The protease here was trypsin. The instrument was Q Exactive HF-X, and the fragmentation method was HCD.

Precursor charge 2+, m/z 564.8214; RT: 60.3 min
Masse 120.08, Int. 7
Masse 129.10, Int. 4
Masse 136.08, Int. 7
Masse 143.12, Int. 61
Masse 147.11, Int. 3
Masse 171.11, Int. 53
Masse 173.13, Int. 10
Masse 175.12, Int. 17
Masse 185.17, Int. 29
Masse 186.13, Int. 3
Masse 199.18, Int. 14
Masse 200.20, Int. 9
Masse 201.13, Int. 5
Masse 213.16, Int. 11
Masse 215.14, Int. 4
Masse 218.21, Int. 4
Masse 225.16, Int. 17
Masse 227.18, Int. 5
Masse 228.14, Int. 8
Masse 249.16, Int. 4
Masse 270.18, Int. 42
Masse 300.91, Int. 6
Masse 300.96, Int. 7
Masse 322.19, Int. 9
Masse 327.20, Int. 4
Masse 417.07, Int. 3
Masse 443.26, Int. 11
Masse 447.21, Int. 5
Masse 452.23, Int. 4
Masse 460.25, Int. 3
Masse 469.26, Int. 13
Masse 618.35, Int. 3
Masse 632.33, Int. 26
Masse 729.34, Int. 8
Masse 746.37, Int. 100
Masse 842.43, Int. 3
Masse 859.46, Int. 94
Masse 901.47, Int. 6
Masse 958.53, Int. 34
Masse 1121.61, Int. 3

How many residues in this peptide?
Peptide length = 9 residues.

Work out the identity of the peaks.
{"120.08": "imm. F", "136.08": "imm. Y", "143.12": "a2", "171.11": "b2", "175.12": "y1", "185.17": "internal LV-CO", "213.16": "internal LV", "228.14": "internal IN", "270.18": "b3", "322.19": "y2", "327.20": "internal VIN", "452.23": "y3-NH3", "469.26": "y3", "632.33": "y4", "729.34": "y5-NH3", "746.37": "y5", "842.43": "y6-NH3", "859.46": "y6", "958.53": "y7"}

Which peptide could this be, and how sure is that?
GLVINYFFR, 99%

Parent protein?
CPBP family intramembrane metalloprotease (KII88_07065, A0AB35G141, Leuconostoc gelidum), residues 156 to 164 (other genes whose proteins hold it: 2).